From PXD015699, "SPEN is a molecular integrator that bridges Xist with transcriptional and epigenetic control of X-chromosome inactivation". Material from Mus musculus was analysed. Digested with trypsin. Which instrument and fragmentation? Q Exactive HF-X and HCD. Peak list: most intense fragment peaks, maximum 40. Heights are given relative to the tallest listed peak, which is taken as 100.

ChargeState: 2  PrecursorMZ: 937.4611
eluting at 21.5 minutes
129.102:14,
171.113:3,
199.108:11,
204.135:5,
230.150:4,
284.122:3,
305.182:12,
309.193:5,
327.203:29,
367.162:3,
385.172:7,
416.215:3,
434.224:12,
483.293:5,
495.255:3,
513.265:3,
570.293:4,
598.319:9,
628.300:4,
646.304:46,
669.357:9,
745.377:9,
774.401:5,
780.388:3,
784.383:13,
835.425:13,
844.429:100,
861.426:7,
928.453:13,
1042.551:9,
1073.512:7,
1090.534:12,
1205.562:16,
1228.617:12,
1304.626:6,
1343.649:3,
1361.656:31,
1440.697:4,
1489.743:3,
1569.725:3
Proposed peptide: ADPTKGVDQTSKPDETGK
Certainty: almost certain
Alternatives: none close
Mods: none
Backbone bonds with an ion: 13 of 17
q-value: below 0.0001
Protein match: Zinc finger protein 638 (Zfp638, E9QML5)
Species: Mus musculus
Order not fixed by the main ion series: A1-D2, Q9-T10, P13-D14, G17-K18
Fragment ions: y1-H2O at 129.102, int. PT-CO at 171.113, int. PT at 199.108, y2 at 204.135, int. TK at 230.150, b3 at 284.122, y3 at 305.182, int. PTK-H2O at 309.193, int. PTK at 327.203, b4-H2O at 367.162, b4 at 385.172, y4-H2O at 416.215, y4 at 434.224, int. PTKGV at 483.293, b5-H2O at 495.255, b5 at 513.265, b6 at 570.293, int. PTKGVD at 598.319, y6-H2O at 628.300, y6 at 646.304, b7 at 669.357, y14^2 at 745.377, y7 at 774.401, b8 at 784.383, y16-H2O^2 at 835.425, y16^2 at 844.429, y8 at 861.426, parent-H2O^2 at 928.453, y10-NH3 at 1073.512, y10 at 1090.534, y11 at 1205.562, b12 at 1228.617, y12 at 1304.626, y13-H2O at 1343.649, y13 at 1361.656, b14 at 1440.697, y14 at 1489.743, b15 at 1569.725